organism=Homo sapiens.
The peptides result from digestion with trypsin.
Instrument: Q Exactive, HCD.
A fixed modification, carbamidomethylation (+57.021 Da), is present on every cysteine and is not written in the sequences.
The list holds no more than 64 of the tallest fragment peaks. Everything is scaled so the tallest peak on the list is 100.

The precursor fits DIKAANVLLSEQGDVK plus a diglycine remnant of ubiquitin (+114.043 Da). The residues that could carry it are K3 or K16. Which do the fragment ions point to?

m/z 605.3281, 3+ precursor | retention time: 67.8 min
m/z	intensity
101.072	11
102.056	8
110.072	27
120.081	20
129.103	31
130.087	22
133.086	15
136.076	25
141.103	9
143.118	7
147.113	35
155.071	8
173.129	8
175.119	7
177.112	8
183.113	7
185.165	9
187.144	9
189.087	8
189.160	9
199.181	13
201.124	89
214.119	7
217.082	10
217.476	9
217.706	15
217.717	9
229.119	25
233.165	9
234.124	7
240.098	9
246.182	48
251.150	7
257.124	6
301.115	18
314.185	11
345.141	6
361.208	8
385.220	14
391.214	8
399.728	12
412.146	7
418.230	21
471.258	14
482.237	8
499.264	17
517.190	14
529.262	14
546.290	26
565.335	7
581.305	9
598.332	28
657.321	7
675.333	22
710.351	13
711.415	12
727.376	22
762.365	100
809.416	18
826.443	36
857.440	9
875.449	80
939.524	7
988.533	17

With the modification at K3, the peptide reads DIK[GG]AANVLLSEQGDVK. Supporting ion data: y2 at 246.182, y7 at 762.365 and y8 at 875.449. Fit: K3, not K16.

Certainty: 0.99
Fragment ions: 147.113 is y1 | 246.182 is y2 | 361.208 is y3 | 418.230 is y4 | 546.290 is y5 | 675.333 is y6 | 762.365 is y7 | 875.449 is y8 | 988.533 is y9 | 229.119 is b2 | 471.258 is b3 | 727.376 is b6 | 826.443 is b7 | 939.524 is b8 | 129.103 is y1-18 | 130.087 is y1-17 | 529.262 is y5-17 | 657.321 is y6-18 | 857.440 is y8-18 | 710.351 is b6-17 | 809.416 is b7-17 | 201.124 is a2 | 189.087 is internal SE-28 | 214.119 is internal NV | 217.082 is internal SE | 257.124 is internal AAN | 301.115 is internal QGD | 314.185 is internal K[GG]A | 345.141 is internal SEQ | 385.220 is internal K[GG]AA | 499.264 is internal K[GG]AAN | 101.072 is imm(Q) | 102.056 is imm(E)